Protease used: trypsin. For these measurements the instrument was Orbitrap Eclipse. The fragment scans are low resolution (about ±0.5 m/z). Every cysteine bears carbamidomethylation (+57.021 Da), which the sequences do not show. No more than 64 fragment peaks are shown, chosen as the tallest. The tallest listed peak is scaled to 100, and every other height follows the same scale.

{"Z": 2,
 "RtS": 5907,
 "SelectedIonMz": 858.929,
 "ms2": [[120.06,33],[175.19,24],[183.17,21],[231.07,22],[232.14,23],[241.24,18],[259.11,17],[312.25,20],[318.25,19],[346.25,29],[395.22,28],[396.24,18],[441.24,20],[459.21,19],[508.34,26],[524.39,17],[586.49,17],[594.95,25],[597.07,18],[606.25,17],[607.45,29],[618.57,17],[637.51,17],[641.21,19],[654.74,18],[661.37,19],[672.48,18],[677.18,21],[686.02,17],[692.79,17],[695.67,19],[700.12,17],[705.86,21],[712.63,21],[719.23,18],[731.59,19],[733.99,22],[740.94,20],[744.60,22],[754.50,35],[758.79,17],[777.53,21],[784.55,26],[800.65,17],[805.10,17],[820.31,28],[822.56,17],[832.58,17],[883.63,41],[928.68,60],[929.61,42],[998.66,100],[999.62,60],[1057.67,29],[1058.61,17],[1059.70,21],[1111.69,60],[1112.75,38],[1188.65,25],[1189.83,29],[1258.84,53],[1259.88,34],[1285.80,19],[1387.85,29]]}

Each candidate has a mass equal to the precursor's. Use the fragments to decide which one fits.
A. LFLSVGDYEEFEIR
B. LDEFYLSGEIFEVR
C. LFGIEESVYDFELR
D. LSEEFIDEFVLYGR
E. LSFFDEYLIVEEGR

Candidate D. Totals of matched b and y ions: 3 for A, 2 for B, 3 for C, 15 for D and 3 for E.

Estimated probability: 99%
Fragment annotation: 120.06 [immonium F], 175.19 [y1], 183.17 [b2-H2O], 232.14 [y2], 312.25 [b3-H2O], 395.22 [y3], 441.24 [b4-H2O], 459.21 [b4], 508.34 [y4], 606.25 [b5], 607.45 [y5], 719.23 [b6], 754.50 [y6], 883.63 [y7], 998.66 [y8], 999.62 [y8 isotope], 1111.69 [y9], 1112.75 [y9 isotope], 1258.84 [y10], 1259.88 [y10 isotope], 1387.85 [y11]